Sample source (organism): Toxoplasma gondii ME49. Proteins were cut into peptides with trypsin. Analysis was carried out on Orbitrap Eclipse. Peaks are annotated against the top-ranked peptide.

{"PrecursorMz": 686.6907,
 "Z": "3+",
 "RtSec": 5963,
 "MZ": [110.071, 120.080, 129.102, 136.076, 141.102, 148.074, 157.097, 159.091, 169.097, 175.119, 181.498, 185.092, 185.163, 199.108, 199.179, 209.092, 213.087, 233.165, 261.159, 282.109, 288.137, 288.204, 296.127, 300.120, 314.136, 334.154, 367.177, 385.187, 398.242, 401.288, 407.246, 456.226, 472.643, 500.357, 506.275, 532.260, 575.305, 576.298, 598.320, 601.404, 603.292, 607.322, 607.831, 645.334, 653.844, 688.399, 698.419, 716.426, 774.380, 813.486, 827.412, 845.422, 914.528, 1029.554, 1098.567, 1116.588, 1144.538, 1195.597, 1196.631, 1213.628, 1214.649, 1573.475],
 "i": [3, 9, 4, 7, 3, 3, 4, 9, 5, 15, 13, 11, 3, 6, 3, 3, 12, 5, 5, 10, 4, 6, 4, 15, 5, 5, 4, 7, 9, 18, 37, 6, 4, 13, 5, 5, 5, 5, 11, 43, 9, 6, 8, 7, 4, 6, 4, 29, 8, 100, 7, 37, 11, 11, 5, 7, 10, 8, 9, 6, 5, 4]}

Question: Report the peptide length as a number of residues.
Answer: The peptide is 18 residues long.

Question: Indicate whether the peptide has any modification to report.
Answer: No, none to report.

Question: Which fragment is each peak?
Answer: 120.080 = imm(F) | 141.102 = a2+ | 157.097 = int. PS-CO | 159.091 = imm(W) | 169.097 = b2+ | 175.119 = y1+ | 185.092 = int. PS | 199.108 = int. PT | 213.087 = int. PD | 233.165 = int. FL-CO | 261.159 = int. FL | 282.109 = int. PSD-H2O | 288.137 = int. TW | 288.204 = y2+ | 296.127 = int. EPS-H2O | 300.120 = int. PSD | 314.136 = int. EPS | 334.154 = int. WF | 367.177 = int. PTW-H2O | 385.187 = int. PTW | 398.242 = y7-H2O++ | 401.288 = y3+ | 407.246 = y7++ | 456.226 = b4+ | 500.357 = y4+ | 506.275 = y9-H2O++ | 598.320 = y11-H2O++ | 601.404 = y5+ | 603.292 = b5+ | 607.322 = y11++ | 698.419 = y6-H2O+ | 716.426 = y6+ | 774.380 = int. PTWFLE | 813.486 = y7+ | 827.412 = b7-H2O+ | 845.422 = b7+ | 914.528 = y8+ | 1029.554 = y9+ | 1098.567 = y10-H2O+ | 1116.588 = y10+ | 1144.538 = b10+ | 1196.631 = y11-NH3+ | 1213.628 = y11+

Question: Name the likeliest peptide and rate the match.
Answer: APTWFLEPSDTPDTVIIR, probability 99%

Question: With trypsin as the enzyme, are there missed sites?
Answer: None.

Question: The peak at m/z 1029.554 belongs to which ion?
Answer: That peak, m/z 1029.554, is y9+: the last 9 residues (DTPDTVIIR), charge 1+.

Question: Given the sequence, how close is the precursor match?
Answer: m/z calculated: 686.6896. Resulting error: +1.6 ppm.